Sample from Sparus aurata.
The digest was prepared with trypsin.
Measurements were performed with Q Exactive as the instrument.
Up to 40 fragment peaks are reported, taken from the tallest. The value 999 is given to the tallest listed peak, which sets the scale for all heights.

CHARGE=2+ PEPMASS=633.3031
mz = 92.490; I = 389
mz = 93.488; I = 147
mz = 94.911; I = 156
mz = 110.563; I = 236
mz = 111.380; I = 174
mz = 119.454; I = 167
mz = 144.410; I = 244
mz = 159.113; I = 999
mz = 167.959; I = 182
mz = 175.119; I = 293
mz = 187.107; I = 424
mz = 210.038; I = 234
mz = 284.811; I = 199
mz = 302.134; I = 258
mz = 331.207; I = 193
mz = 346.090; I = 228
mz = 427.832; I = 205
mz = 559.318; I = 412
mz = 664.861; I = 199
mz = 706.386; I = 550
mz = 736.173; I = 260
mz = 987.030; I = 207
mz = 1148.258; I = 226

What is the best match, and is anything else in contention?
SVDEEFVEVGR [99%]

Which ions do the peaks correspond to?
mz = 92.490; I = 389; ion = unknown
mz = 93.488; I = 147; ion = unknown
mz = 94.911; I = 156; ion = unknown
mz = 110.563; I = 236; ion = unknown
mz = 111.380; I = 174; ion = unknown
mz = 119.454; I = 167; ion = unknown
mz = 144.410; I = 244; ion = unknown
mz = 159.113; I = 999; ion = a2
mz = 167.959; I = 182; ion = unknown
mz = 175.119; I = 293; ion = y1
mz = 187.107; I = 424; ion = b2
mz = 210.038; I = 234; ion = unknown
mz = 284.811; I = 199; ion = unknown
mz = 302.134; I = 258; ion = b3
mz = 331.207; I = 193; ion = y3
mz = 346.090; I = 228; ion = unknown
mz = 427.832; I = 205; ion = unknown
mz = 559.318; I = 412; ion = y5
mz = 664.861; I = 199; ion = unknown
mz = 706.386; I = 550; ion = y6
mz = 736.173; I = 260; ion = unknown
mz = 987.030; I = 207; ion = unknown
mz = 1148.258; I = 226; ion = unknown

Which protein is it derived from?
cAMP-dependent protein kinase type I-alpha regulatory subunit (PRKAR1A, A0A671UCD8), residues 306 to 316.

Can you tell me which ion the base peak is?
mz=159.113; ion=a2; description=the first 2 residues (SV), charge 1+, minus CO

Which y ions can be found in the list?
y1, y3, y5 and y6.

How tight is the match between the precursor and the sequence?
Expected m/z 633.3040; deviation -1.5 ppm.